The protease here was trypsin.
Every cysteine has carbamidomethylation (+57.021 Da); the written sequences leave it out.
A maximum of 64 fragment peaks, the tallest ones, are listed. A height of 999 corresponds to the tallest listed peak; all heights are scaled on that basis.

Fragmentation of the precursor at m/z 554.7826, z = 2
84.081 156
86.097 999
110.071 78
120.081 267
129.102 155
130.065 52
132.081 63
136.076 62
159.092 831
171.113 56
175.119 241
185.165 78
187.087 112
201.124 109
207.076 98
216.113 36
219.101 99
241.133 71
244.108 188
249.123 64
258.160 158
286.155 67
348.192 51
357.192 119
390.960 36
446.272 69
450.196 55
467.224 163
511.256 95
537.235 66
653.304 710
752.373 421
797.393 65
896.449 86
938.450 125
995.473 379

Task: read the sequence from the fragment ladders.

The precursor, m/z 554.7826 with charge state 2+, has neutral mass 1107.551 Da.

y ladder (C-terminus first), start = water + proton (19.018):
y1 175.119: +156.101 = R
y3 467.224: +292.105 = a gap that fits E + Y (order open)
y4 653.304: +186.080 = W
y5 752.373: +99.069 = V
y6 938.450: +186.077 = W
y7 995.473: +57.023 = G
MH+ - last y ion: 113.08 = L/I

b series | from N-terminus | start H+ (1.007):
b2 171.113: +170.106 = a gap that fits A + V, or G + L/I (order open)
b3 357.192: +186.079 = W

So far the sequence reads LGWVW{292.105}R, with masses in place of the unread parts. I and L are not distinguished.

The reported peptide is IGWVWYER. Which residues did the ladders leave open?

292.105 = YE (calculated 292.106)
The peptide's calculated mass is 1107.550 Da.

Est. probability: 99%
Labelled peaks:
86.097	imm L/I
159.092	imm W
653.304	y4
752.373	y5
995.473	y7
175.119	y1
244.108	internal GW
467.224	y3
258.160	internal WV-CO
938.450	y6
357.192	b3
286.155	internal WV
136.076	imm Y
171.113	b2
450.196	y3-NH3
216.113	internal GW-CO